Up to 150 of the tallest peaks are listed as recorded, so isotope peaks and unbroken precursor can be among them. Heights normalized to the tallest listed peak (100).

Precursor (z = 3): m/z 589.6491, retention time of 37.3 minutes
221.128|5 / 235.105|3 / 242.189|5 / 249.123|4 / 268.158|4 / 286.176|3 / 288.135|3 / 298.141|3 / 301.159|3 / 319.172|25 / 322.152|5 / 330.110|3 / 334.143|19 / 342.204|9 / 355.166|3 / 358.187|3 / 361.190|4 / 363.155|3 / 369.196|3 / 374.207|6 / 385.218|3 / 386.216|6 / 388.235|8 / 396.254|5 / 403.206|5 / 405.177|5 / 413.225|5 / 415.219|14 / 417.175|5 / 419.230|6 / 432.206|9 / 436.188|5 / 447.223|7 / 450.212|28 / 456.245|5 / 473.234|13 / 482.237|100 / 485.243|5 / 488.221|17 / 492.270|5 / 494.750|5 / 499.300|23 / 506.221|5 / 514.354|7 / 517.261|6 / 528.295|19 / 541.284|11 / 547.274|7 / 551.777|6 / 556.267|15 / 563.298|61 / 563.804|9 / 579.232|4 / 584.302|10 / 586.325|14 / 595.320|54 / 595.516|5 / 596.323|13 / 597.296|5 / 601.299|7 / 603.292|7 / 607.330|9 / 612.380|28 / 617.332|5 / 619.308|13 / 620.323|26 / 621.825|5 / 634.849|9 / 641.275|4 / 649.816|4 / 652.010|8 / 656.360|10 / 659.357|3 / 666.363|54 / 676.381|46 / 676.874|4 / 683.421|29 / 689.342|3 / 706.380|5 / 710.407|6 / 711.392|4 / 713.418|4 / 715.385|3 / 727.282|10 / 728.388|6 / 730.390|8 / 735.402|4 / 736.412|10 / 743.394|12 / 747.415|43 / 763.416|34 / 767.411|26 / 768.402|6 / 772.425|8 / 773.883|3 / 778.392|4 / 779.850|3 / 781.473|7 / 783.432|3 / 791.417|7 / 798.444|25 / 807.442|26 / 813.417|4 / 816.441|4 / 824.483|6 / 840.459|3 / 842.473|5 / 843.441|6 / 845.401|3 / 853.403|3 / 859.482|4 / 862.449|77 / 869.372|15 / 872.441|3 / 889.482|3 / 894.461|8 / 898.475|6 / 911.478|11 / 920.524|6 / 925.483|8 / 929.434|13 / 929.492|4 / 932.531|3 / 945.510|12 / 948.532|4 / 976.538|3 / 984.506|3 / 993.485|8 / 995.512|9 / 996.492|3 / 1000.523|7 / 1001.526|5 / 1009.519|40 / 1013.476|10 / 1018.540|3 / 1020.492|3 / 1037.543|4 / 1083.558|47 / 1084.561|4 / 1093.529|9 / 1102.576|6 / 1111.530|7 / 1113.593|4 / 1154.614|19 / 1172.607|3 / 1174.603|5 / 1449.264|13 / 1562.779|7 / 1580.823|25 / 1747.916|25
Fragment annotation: y3 at 319.172 | y4 at 482.237 | y5 at 595.320 | y6 at 666.363 | y7 at 767.411 | y9 at 925.483 | y10 at 996.492 | y11 at 1111.530 | y11 2+ at 556.267 | y12 2+ at 620.323 | y13 2+ at 676.874 | y15 at 1580.823 | y16 2+ at 840.459 | b4 at 415.219 | b5 at 528.295 | b7 2+ at 386.216 | b8 at 842.473 | b9 at 929.492 | b10 at 1000.523 | b12 at 1172.607 | y3-H2O at 301.159 | y11-H2O at 1093.529 | y11-H2O 2+ at 547.274 | b8-NH3 2+ at 413.225 | b9-H2O at 911.478 | b9-H2O 2+ at 456.245 | b11-H2O at 1083.558 | b12-H2O at 1154.614 | b13-NH3 2+ at 634.849 | int. TAI at 286.176 | int. DIL at 342.204 | y5 isotope at 596.323 | b10 isotope at 1001.526 | b11-H2O isotope at 1084.561
Call: SVDILKDASATAIYGSR, probability 99%
Modifications: none | Elemental formula: C76H127N21O27 | Calculated mass: 1765.9210 Da | Precursor error: +2.5 ppm | Share of listed intensity explained: 33% | Bond coverage: 13 of 16 | Order taken from the database: D3-I4, G15-R17

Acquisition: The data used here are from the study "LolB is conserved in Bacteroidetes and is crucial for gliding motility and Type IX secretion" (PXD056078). Origin (species): Flavobacterium johnsoniae. The protease used was trypsin. Data were collected on timsTOF Pro.